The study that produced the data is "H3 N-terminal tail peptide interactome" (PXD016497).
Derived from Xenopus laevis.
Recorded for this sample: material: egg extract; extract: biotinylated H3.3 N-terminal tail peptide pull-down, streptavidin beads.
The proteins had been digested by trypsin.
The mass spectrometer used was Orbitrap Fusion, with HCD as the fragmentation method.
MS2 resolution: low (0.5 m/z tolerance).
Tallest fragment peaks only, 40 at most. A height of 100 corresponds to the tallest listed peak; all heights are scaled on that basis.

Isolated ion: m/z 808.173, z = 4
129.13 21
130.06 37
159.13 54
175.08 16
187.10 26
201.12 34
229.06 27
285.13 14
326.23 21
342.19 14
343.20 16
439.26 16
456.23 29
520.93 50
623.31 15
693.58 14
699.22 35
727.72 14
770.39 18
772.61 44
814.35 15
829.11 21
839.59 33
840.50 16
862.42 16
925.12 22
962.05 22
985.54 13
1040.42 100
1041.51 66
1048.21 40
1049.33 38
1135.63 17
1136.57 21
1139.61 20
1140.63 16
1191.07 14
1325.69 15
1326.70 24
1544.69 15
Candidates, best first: {"ITGIKDFSWSPGGNIIAFWVPEDKDIPAR": "90%"}
PTMs: none
Calculated monoisotopic mass: 3228.6608 Da
Cleavages seen: 12 of 28
Observed mass: 3228.663 Da
Fragment matches: 159.13 (Imm-W), 175.08 (y1), 187.10 (a2), 229.06 (y2-NH3 or y4^2), 326.23 (y3-NH3), 343.20 (y3), 439.26 (y4-NH3), 456.23 (y4), 520.93 (y9^2), 699.22 (y6), 772.61 (y13^2), 814.35 (y7), 829.11 (y14^2), 862.42 (b8), 962.05 (y17-H2O^2), 1040.42 (y9), 1041.51 (y9 13C), 1048.21 (y19^2), 1139.61 (y10), 1140.63 (y10 13C), 1325.69 (y11)